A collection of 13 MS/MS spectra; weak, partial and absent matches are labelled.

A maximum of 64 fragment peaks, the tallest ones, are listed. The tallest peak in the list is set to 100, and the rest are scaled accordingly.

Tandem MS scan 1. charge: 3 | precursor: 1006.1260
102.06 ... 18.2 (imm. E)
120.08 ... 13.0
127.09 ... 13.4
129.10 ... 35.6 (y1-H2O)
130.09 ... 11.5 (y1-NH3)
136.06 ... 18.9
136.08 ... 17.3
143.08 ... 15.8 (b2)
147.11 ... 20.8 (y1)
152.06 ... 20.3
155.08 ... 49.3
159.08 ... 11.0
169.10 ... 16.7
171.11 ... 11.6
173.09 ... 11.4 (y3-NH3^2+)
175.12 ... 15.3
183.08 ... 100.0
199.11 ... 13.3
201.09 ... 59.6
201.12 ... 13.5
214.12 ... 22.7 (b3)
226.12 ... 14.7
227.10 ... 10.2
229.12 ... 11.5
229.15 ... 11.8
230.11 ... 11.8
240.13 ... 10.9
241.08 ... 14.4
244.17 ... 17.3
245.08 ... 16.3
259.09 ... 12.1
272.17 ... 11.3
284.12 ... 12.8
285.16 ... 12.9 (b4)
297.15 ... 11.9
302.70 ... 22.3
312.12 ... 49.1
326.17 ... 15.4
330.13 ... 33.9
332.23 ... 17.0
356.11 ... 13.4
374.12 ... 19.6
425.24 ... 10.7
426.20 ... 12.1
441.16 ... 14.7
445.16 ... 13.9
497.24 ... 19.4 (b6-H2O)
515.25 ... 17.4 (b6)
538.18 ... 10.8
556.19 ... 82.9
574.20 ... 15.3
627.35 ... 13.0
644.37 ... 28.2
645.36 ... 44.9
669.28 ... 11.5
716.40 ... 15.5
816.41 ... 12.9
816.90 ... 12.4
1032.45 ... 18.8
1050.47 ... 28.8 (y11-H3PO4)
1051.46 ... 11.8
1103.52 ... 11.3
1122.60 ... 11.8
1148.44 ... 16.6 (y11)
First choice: AAAATEPEVVSTGVDAVSAAAPSSSSSSS(ph)SQK
Estimated confidence: doubtful
Alternative assignments: AAAATEPEVVSTGVDAVSAAAPSSSSSS(ph)SSQK (doubtful); AAAATEPEVVSTGVDAVSAAAPSSSSS(ph)SSSQK (doubtful); AAAATEPEVVSTGVDAVSAAAPSSSS(ph)SSSSQK (doubtful)
Precursor neutral mass: 3015.356 Da

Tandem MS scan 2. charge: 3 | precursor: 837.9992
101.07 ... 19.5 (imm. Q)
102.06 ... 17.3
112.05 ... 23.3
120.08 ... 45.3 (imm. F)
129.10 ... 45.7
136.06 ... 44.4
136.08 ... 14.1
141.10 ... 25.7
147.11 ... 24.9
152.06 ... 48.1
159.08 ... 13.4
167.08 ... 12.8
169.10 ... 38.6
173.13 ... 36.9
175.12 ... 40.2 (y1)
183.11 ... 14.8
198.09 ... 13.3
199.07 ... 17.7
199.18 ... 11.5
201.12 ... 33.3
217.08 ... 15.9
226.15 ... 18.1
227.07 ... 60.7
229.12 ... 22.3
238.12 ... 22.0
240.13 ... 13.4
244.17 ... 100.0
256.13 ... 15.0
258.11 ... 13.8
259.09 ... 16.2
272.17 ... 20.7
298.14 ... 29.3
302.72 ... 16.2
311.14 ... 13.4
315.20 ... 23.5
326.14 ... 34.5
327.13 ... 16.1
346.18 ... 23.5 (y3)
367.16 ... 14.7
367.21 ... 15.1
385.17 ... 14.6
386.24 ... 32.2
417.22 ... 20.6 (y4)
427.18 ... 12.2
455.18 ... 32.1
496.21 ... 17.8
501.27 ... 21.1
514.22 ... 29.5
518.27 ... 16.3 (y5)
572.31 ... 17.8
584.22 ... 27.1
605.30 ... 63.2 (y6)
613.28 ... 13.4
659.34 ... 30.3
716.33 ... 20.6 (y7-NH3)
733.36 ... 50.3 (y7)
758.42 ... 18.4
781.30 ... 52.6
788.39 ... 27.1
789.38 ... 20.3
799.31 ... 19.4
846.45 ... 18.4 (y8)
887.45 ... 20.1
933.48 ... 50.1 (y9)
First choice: FSGGS(ph)GPSSDS(ph)PADGLSLQSTAGNR
Estimated confidence: doubtful
Alternative assignments: FSGGSGPS(ph)SDS(ph)PADGLSLQSTAGNR (doubtful); FS(ph)GGSGPSSDS(ph)PADGLSLQSTAGNR (doubtful); FSGGSGPSS(ph)DS(ph)PADGLSLQSTAGNR (doubtful)
Precursor neutral mass: 2510.976 Da

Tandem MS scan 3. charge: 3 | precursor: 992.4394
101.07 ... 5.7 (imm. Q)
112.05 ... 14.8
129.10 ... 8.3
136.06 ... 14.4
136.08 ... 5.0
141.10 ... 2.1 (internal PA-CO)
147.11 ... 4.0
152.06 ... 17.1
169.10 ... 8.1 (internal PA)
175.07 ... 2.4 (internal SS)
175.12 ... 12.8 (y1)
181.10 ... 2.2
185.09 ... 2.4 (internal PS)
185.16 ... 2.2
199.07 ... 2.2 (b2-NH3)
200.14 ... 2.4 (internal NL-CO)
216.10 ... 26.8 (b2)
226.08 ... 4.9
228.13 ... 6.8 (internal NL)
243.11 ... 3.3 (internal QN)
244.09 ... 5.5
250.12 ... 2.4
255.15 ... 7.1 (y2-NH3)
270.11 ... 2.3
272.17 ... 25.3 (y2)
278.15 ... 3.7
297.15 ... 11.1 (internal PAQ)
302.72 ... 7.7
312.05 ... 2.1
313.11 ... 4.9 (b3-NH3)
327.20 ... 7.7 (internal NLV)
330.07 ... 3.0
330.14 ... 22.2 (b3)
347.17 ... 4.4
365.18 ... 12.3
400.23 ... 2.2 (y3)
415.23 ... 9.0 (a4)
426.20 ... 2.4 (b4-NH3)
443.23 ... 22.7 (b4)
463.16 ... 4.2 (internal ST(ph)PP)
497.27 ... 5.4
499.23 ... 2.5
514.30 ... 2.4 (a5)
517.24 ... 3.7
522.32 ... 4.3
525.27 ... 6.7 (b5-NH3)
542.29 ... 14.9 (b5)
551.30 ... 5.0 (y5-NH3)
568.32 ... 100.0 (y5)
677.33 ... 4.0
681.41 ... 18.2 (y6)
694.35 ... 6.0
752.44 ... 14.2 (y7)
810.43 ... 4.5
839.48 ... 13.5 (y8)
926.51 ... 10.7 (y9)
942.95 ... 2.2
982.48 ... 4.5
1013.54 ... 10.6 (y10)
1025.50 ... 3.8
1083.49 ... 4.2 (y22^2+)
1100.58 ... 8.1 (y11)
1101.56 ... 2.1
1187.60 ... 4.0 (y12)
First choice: SQNLVST(ph)PPST(ph)PSGTSSSSSSSALPAQPR
Estimated confidence: doubtful
Alternative assignments: SQNLVST(ph)PPSTPSGTS(ph)SSSSSSALPAQPR (doubtful); SQNLVST(ph)PPSTPSGTSS(ph)SSSSSALPAQPR (doubtful); SQNLVST(ph)PPS(ph)TPSGTSSSSSSSALPAQPR (doubtful)
Precursor neutral mass: 2974.296 Da

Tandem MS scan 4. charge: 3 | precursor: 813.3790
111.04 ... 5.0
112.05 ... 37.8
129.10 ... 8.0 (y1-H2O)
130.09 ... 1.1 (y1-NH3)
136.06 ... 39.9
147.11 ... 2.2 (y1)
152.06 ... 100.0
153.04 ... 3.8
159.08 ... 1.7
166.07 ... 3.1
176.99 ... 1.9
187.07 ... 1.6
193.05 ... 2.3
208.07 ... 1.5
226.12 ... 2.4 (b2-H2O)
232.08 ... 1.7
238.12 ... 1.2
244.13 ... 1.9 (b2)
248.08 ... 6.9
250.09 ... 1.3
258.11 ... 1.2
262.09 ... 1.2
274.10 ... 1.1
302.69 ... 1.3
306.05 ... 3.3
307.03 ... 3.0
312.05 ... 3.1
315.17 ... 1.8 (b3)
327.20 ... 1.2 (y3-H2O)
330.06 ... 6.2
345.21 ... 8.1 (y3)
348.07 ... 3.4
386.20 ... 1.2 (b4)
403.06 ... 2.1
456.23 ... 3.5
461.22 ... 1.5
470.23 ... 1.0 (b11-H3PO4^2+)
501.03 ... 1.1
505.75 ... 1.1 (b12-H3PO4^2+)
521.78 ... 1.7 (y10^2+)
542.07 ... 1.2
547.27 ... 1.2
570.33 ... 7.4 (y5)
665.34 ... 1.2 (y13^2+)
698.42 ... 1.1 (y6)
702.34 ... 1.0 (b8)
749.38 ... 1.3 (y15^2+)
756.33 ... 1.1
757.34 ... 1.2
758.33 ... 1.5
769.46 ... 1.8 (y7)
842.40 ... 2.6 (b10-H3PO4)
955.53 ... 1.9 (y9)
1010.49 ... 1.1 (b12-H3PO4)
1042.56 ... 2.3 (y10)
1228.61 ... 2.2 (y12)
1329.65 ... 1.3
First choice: KDAAASGTAS(ph)PATGESGEAKPQPTK at M+1
Estimated confidence: fairly confident
Alternative assignments: n/a
Modifications: phosphorylation on S10; Matched intensity: 18%; Bonds covered: 14 of 24; Precursor neutral mass: 2437.115 Da (M+1 peak)

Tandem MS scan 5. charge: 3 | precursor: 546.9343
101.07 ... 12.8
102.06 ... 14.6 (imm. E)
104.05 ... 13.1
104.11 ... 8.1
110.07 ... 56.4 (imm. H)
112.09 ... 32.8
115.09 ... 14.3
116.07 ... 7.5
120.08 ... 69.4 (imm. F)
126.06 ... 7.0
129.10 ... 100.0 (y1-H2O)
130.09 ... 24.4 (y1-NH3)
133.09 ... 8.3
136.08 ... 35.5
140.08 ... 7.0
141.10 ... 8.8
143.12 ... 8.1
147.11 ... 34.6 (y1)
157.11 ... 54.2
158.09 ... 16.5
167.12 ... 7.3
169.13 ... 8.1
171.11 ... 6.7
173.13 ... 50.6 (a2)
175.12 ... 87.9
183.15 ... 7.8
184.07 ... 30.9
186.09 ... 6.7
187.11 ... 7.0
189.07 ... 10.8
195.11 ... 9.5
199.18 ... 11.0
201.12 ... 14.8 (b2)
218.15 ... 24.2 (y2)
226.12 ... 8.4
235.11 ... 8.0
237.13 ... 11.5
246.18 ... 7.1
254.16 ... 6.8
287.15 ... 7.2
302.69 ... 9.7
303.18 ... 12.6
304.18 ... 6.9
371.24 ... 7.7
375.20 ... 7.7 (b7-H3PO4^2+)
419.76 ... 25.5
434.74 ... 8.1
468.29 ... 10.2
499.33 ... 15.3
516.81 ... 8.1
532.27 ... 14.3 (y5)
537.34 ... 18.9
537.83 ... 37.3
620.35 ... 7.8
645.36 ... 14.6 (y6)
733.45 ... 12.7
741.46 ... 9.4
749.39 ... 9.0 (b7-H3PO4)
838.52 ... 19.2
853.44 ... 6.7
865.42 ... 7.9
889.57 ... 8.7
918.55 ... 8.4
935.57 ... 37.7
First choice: TVS(ph)KVDHFLANEAK
Estimated confidence: leaning
Alternative assignments: T(ph)VSKVDHFLANEAK (doubtful)
Organism: Neurospora crassa; Precursor neutral mass: 1637.781 Da

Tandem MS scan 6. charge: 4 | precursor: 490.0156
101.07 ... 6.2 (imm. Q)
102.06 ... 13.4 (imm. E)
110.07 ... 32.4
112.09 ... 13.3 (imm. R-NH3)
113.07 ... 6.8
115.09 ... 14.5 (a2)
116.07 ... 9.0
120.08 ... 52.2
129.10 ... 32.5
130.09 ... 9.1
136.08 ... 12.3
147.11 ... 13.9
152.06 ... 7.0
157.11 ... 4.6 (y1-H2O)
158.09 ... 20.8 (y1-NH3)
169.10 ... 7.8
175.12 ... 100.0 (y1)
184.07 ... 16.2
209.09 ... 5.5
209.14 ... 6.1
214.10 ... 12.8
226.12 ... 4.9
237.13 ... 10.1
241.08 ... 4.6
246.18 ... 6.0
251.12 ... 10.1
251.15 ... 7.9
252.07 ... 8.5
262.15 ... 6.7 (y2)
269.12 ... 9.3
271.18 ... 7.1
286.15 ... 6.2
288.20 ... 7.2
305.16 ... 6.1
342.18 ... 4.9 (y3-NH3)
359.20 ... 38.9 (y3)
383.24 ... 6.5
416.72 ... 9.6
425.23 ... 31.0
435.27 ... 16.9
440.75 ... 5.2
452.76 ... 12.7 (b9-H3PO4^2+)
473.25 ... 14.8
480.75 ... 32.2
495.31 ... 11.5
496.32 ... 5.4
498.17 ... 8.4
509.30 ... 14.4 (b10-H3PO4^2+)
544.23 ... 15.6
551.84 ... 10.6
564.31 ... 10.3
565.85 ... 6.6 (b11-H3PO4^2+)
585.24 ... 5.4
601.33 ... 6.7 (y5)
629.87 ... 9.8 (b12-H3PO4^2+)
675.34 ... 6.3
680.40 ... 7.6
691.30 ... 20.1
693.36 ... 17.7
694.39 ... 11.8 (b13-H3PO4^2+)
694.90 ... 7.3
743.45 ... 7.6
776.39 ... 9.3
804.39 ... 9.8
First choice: AASRPRPVS(ph)LIQEIPSR
Estimated confidence: tentative
Alternative assignments: AAS(ph)RPRPVSLIQEIPSR (tentative)
Organism: Neurospora crassa; Precursor neutral mass: 1956.033 Da

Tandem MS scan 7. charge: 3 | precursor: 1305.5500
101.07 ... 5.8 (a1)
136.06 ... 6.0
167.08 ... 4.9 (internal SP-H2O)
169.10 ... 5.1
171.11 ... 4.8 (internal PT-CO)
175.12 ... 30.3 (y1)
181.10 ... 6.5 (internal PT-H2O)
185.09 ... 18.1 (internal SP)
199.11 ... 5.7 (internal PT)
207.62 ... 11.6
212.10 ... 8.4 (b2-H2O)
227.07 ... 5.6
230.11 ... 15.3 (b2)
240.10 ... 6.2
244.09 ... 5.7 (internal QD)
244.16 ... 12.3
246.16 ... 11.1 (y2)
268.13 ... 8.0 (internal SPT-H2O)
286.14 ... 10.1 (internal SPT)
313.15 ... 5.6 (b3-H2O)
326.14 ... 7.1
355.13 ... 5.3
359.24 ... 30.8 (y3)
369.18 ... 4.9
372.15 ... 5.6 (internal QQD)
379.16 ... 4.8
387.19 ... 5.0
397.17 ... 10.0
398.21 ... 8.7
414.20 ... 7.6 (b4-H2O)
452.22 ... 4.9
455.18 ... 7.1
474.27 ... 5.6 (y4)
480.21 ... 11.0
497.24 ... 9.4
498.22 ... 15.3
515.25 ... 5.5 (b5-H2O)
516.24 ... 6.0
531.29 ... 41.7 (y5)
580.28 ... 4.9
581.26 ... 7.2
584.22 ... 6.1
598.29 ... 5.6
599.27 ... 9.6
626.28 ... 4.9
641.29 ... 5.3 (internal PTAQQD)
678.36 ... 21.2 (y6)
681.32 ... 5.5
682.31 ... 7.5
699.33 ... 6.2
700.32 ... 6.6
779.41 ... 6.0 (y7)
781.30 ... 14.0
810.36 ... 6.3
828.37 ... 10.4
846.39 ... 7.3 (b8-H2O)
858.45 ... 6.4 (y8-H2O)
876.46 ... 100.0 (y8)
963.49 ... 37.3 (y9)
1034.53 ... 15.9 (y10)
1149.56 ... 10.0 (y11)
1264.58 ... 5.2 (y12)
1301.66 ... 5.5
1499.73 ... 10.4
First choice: QTTTTTTEPTAQQDQESNDNNDDDDDASPTFGDLAR
Estimated confidence: fairly confident
Alternative assignments: n/a
Modifications: none; Precursor error: +4.2 ppm; Matched intensity: 64%; Bonds covered: 13 of 35; Organism: Neurospora crassa; Precursor neutral mass: 3913.628 Da

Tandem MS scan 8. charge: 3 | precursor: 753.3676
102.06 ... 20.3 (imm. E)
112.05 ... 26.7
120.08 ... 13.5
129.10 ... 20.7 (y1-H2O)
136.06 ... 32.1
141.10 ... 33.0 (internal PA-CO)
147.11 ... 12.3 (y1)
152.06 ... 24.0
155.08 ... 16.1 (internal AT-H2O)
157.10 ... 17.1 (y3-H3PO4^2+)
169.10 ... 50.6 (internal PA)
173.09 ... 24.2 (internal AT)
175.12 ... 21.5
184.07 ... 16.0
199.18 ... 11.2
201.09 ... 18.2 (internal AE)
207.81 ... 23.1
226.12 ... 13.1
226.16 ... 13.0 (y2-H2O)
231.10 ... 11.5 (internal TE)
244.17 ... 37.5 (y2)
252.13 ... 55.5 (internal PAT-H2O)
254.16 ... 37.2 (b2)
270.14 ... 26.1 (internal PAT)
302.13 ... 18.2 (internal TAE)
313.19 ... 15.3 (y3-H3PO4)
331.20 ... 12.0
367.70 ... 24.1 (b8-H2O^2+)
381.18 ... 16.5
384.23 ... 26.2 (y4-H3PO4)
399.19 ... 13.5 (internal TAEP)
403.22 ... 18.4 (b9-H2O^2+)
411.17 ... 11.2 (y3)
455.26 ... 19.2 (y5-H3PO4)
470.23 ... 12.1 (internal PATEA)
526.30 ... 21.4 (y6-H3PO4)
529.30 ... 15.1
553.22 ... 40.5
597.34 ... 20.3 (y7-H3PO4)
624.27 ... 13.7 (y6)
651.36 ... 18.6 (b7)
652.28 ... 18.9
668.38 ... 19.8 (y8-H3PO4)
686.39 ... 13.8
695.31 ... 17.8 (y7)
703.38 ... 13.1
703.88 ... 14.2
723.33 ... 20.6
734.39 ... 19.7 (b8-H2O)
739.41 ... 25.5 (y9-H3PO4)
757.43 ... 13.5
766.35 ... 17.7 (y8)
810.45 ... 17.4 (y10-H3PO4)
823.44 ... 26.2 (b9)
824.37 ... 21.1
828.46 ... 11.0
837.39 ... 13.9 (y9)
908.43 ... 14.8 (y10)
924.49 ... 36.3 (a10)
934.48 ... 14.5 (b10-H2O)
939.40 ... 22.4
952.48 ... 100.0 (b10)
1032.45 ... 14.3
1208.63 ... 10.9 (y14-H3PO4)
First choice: RPSPAAATAEPATEAAAAAAAS(ph)PK
Estimated confidence: confident
Alternative assignments: n/a
Modifications: phosphorylation on S22; Precursor error: +3.1 ppm; Matched intensity: 69%; Bonds covered: 12 of 23; Organism: Neurospora crassa; Precursor neutral mass: 2257.081 Da

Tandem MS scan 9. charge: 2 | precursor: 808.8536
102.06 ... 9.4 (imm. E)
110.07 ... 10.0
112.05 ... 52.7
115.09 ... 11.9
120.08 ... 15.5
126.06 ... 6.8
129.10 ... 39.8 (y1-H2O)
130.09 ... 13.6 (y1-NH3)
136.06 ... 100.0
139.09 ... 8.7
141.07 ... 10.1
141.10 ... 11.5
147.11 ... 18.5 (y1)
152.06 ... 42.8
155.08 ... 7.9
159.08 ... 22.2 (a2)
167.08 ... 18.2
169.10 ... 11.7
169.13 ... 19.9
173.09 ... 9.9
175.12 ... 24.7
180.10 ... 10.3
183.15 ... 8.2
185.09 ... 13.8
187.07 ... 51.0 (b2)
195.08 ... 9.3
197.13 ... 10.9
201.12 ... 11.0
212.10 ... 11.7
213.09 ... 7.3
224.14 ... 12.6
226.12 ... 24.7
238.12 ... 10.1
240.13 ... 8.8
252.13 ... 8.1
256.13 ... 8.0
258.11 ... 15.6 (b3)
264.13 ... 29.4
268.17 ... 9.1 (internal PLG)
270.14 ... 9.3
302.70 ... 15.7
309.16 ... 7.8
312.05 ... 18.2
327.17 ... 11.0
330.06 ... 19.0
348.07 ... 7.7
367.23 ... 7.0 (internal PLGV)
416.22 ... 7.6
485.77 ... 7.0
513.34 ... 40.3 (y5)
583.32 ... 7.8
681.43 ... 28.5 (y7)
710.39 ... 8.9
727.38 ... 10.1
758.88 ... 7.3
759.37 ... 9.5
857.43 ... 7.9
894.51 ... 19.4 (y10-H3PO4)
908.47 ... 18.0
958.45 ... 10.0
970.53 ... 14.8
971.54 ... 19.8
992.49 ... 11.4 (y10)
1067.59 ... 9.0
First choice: GEASS(ph)ISGS(ph)PAPLGVK
Estimated confidence: doubtful
Alternative assignments: GEASS(ph)IS(ph)GSPAPLGVK (doubtful); GEAS(ph)SISGS(ph)PAPLGVK (doubtful); GEAS(ph)SIS(ph)GSPAPLGVK (doubtful)
Organism: Neurospora crassa; Precursor neutral mass: 1615.693 Da

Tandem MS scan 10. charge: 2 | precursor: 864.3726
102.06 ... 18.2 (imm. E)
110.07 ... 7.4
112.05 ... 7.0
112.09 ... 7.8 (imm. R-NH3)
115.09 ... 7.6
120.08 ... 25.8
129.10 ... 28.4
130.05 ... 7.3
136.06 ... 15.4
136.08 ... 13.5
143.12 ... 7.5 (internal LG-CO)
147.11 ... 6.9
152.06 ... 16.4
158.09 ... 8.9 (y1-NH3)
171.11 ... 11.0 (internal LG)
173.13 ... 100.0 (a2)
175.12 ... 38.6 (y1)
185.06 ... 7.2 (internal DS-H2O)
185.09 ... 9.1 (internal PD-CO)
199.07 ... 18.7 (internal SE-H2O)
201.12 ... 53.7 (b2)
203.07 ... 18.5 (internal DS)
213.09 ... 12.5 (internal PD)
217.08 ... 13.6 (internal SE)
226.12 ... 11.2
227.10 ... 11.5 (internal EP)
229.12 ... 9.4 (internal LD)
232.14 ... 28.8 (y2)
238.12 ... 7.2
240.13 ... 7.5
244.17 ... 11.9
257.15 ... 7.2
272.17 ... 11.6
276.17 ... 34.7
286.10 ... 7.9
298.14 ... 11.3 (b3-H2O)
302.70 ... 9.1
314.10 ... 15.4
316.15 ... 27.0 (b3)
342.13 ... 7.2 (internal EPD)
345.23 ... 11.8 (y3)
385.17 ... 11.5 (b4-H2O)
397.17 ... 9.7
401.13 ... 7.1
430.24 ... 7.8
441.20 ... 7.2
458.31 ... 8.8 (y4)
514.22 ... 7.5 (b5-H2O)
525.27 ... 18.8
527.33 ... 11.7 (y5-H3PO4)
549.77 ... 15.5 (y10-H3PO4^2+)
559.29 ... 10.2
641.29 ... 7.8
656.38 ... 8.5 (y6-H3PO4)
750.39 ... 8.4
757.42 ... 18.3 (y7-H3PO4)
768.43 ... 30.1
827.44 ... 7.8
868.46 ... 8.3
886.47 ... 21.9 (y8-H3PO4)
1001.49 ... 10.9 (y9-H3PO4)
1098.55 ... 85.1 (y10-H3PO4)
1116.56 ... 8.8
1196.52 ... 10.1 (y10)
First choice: SLDSEPDETES(ph)LLGR
Estimated confidence: fairly confident
Alternative assignments: n/a
Modifications: phosphorylation on S11; Precursor error: +0.5 ppm; Matched intensity: 62%; Bonds covered: 7 of 14; Organism: Neurospora crassa; Precursor neutral mass: 1726.731 Da

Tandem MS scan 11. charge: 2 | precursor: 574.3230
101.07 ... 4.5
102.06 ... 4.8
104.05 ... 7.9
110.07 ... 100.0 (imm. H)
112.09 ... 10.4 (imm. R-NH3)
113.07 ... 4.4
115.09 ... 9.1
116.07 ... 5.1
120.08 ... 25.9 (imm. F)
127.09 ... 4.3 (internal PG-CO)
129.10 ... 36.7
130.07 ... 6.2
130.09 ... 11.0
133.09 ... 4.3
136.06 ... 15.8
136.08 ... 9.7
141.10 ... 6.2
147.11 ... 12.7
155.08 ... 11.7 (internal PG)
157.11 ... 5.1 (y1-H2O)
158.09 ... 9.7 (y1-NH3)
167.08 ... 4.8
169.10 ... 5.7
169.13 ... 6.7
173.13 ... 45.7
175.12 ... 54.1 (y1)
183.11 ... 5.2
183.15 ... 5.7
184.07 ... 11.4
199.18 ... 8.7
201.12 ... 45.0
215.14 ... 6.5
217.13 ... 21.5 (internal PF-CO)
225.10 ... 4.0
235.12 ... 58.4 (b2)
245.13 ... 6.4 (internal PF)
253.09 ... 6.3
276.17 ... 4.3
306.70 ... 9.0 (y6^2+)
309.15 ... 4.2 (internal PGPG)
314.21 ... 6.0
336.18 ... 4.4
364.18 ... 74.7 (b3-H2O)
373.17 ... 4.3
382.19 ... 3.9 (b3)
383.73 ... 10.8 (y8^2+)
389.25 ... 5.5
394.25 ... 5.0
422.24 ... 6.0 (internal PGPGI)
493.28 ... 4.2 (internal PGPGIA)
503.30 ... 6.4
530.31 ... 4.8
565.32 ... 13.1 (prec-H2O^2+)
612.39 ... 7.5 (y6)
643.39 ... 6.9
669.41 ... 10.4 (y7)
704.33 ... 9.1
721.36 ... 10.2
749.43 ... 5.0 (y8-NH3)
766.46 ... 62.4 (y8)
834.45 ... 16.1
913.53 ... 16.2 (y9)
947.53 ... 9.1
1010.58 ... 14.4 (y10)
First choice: HPFPGPGIAVR
Estimated confidence: confident
Alternative assignments: n/a
Modifications: none; Precursor error: +1.4 ppm; Matched intensity: 59%; Bonds covered: 6 of 10; Organism: Neurospora crassa; Precursor neutral mass: 1146.631 Da

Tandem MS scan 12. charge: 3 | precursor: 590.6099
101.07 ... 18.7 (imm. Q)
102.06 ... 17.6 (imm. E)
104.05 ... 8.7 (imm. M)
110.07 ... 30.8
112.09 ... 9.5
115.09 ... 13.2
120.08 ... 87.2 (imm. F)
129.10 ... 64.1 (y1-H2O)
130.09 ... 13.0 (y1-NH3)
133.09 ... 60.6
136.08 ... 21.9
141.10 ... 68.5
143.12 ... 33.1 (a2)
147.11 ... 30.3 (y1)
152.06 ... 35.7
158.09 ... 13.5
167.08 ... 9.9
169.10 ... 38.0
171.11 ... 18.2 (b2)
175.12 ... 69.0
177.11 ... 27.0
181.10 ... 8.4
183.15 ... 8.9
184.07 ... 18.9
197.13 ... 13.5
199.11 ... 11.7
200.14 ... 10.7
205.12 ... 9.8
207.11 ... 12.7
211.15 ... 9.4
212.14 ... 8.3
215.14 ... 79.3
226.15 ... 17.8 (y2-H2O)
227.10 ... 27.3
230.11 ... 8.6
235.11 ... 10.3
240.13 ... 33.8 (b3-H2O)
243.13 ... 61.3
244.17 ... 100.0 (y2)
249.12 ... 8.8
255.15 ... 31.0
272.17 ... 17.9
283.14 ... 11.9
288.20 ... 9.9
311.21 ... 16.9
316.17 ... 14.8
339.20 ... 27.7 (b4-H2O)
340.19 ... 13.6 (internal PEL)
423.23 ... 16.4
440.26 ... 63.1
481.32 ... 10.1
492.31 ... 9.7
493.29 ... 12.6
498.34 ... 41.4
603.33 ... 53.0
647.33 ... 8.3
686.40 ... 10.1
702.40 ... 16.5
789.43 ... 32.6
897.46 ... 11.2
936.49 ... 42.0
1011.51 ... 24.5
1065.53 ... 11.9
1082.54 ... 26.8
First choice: AVSVPELT(ph)QQMFDPK
Estimated confidence: tentative
Alternative assignments: AVS(ph)VPELTQQMFDPK (doubtful)
Precursor neutral mass: 1768.808 Da

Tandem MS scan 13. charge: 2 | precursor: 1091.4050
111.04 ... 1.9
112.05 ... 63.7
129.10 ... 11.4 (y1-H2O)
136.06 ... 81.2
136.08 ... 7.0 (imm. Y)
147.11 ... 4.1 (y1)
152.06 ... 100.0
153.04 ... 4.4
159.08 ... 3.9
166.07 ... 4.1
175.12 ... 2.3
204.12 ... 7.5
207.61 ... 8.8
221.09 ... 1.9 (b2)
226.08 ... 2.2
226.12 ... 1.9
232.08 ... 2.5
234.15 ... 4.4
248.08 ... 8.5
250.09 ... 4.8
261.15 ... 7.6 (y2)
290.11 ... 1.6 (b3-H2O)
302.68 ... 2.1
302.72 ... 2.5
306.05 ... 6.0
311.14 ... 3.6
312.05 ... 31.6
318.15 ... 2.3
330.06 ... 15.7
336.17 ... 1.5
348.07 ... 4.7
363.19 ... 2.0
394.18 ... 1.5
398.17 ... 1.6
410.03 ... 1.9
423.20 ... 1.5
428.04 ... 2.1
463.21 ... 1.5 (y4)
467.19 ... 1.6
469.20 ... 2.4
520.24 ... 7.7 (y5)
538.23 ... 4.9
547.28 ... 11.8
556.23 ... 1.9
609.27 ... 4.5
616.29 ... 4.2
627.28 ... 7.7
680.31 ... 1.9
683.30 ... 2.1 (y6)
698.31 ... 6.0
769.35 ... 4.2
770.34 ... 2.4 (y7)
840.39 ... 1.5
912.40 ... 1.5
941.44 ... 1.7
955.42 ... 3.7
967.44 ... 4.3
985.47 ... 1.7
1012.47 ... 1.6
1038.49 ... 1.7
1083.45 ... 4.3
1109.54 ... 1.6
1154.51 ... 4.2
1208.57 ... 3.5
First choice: YGSSNSYGSS(ph)NNNSYGSDNK
Estimated confidence: doubtful
Alternative assignments: YGSSNSYGS(ph)SNNNSYGSDNK (doubtful); YGSSNSYGSSNNNS(ph)YGSDNK (doubtful); YGSSNS(ph)YGSSNNNSYGSDNK (doubtful)
Organism: Neurospora crassa; Precursor neutral mass: 2180.795 Da

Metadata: The sample was taken from Neurospora crassa. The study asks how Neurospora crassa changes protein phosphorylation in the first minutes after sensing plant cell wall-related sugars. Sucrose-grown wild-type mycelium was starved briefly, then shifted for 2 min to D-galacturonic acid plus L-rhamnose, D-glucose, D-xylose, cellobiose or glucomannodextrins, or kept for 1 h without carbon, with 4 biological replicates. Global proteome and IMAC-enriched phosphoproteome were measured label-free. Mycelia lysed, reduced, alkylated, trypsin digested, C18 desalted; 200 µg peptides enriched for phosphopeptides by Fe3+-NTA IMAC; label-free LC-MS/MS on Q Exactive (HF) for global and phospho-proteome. The protein sample was treated with trypsin for digestion.